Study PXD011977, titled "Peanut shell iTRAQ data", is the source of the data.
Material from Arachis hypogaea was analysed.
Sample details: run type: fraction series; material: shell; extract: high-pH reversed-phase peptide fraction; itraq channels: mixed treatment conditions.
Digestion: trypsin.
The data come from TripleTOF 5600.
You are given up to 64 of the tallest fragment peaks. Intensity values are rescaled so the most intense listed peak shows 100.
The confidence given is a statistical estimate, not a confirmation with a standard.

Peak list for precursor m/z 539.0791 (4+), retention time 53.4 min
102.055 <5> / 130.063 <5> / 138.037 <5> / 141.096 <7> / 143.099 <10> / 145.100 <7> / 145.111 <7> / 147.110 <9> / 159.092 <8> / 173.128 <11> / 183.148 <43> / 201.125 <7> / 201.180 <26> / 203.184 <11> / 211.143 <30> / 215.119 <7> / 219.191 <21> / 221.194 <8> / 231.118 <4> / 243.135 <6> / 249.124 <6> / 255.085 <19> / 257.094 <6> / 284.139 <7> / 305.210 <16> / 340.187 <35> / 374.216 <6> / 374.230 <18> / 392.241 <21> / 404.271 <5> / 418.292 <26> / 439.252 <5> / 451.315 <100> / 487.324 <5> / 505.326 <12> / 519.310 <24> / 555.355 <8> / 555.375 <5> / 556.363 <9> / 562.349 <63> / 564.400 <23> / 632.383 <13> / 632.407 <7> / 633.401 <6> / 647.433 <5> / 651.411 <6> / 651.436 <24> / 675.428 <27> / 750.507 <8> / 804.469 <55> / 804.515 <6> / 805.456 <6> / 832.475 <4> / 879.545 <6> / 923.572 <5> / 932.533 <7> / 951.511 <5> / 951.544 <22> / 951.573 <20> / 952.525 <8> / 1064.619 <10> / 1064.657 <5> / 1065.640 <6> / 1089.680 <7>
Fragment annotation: 102.055 [E immonium], 183.148 [IP-CO internal], 211.143 [IP internal], 243.135 [IE internal], 305.210 [cleaved tag], 340.187 [PLE internal], 392.241 [b1], 439.252 [PLEV internal], 451.315 [y1], 487.324 [b2-H2O], 505.326 [b2], 562.349 [b3], 564.400 [y2], 647.433 [a4], 651.436 [y3], 675.428 [b4], 750.507 [y4], 804.469 [b5], 879.545 [y5], 951.544 [b6], 1064.619 [b7], 1089.680 [y7]
Matches:
* [+304.2054]-SLGIEFIPLEVSLK[+304.2054] (low, 50%)
* [+304.2054]-SLGLEFIPLEVSLK[+304.2054] (low, 50%)
Neutral mass: 2152.287 Da